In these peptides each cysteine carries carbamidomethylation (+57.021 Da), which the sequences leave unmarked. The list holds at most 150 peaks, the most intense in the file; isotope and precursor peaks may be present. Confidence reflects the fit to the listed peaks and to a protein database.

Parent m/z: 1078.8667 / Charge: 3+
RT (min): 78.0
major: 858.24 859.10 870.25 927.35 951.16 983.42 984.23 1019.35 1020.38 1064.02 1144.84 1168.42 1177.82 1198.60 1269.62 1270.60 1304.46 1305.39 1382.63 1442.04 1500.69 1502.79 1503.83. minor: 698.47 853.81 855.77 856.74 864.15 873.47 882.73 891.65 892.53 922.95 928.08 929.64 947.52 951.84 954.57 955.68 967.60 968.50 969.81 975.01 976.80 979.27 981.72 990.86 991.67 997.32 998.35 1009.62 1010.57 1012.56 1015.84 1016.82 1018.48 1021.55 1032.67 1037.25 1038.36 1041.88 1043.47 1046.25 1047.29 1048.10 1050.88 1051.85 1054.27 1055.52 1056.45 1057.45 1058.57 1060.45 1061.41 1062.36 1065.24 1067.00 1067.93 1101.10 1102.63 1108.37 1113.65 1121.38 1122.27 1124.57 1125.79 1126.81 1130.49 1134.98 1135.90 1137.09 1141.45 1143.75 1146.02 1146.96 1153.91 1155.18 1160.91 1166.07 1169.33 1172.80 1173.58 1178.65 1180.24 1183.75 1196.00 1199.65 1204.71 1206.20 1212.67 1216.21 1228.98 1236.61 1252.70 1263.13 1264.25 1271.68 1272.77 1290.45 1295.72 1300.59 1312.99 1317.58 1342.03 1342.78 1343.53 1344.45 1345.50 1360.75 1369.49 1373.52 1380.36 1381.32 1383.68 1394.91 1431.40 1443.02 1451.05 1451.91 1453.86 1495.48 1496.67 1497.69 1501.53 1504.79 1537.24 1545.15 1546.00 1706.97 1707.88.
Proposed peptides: {"NKVLEVAKDFPEYTFAIADEEDYATEVK": 0.90}
Modifications: none
Theoretical neutral mass: 3233.5656 Da
Protein match: Protein disulfide-isomerase A4 (Pdia4, P38659)
Location: 434-461
Species: Rattus norvegicus
Neutral mass: 3233.578 Da
Stretches of unproven order: N1-F10, P11-F15, D19-E20, E21-D22, Y23-A24, T25-E26, V27-K28
Marked peaks: 954.57 [y8] | 1198.60 [y10] | 1269.62 [y11] | 1382.63 [y12] | 1453.86 [y13] | 1046.25 [y18^2] | 1144.84 [b10] | 891.65 [b15^2] | 927.35 [b16^2] | 1019.35 [b18^2] | 1263.13 [b22^2] | 1380.36 [b24^2] | 1495.48 [b26^2] | 882.73 [b8 or b15-18^2] | 955.68 [y8+i] | 1146.02 [b10+i] | 1199.65 [y10+i] | 1270.60 [y11+i] | 1383.68 [y12+i]

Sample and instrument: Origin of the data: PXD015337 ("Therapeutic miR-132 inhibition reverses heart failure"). The sample analysed here came from Rattus norvegicus. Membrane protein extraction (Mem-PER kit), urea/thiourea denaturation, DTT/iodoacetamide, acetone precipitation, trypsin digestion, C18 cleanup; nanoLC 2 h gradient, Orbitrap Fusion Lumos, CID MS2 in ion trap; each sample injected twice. The sample: material: neonatal rat cardiomyocytes, membrane protein fraction. Protease for the digest: trypsin. Acquired on Orbitrap Fusion Lumos. Fragment m/z values are accurate only to about 0.5.